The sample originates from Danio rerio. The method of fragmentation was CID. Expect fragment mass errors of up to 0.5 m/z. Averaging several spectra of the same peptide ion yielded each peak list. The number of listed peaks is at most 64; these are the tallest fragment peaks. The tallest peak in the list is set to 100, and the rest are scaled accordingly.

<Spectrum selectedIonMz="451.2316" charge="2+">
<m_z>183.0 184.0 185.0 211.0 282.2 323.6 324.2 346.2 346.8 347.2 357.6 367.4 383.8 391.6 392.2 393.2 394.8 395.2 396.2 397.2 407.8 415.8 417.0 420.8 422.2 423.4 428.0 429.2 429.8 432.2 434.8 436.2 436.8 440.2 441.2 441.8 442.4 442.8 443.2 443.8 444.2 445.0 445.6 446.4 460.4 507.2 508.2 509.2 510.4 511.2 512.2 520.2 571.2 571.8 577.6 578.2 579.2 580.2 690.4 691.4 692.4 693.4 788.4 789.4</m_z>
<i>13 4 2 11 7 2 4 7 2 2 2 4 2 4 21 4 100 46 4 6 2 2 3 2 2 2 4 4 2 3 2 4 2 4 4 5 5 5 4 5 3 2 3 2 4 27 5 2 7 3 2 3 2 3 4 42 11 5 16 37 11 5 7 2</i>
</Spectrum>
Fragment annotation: a2 183.0, b2 211.0, b3 324.2, y3 392.2, y3 M+1 393.2, y7^2+ 394.8, b4 395.2, b4 M+1 396.2, y4 507.2, y4 M+1 508.2, b5 510.4, y5 578.2, y5 M+1 579.2, y6 691.4, y6 M+1 692.4, y7 788.4, y7 M+1 789.4
Peptide: LPLADC[Carbamidomethyl]GR 0.99
Mods: carbamidomethylation on C6; Chemical formula: C37H64N12O12S; Monoisotopic mass: 900.4487 Da; Backbone bonds with an ion: 5 of 7; Residues whose order the peaks leave open: C6-R8